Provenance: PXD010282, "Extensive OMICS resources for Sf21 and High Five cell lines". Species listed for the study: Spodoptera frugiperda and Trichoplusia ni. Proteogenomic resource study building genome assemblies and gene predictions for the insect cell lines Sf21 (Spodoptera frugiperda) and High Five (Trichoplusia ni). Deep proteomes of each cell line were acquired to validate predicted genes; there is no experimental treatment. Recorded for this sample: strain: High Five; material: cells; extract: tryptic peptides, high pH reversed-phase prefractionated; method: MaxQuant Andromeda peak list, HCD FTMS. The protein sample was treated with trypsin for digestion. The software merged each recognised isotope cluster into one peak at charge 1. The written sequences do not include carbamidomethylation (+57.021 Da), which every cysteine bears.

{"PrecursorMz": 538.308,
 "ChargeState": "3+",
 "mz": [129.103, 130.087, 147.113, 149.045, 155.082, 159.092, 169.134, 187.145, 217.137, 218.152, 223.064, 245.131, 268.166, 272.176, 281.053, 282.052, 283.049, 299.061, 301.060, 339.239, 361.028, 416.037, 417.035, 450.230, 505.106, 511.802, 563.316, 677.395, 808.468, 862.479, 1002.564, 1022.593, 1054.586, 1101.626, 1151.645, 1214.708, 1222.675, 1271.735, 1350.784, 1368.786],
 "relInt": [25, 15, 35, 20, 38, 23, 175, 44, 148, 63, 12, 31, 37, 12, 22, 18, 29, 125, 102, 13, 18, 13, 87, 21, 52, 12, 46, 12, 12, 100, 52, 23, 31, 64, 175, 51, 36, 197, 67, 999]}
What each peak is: y1 +K (147.113) | y2 +A (218.152) | y9 (1002.564) | y10 +V (1101.626) | y11 +L (1214.708) | y12 +G (1271.735) | y13 +P (1368.786) | b2 +LM (245.131) | y1-18 (129.103) | y1-17 (130.087) | y13-18 (1350.784) | a2 (217.137) | int. PG (155.082) | int. PGL (268.166)
Proposed peptide: LMPGLVGLRDTLEAK - 0.99
Modified residues: none
Calculated monoisotopic mass: 1611.9018 Da
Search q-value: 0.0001
Protein match: fumarate hydratase (LOC113495603, A0A7E5VPI4)
Residues: 197-211
Order not shown by the fragments: L1-M2, G7-E13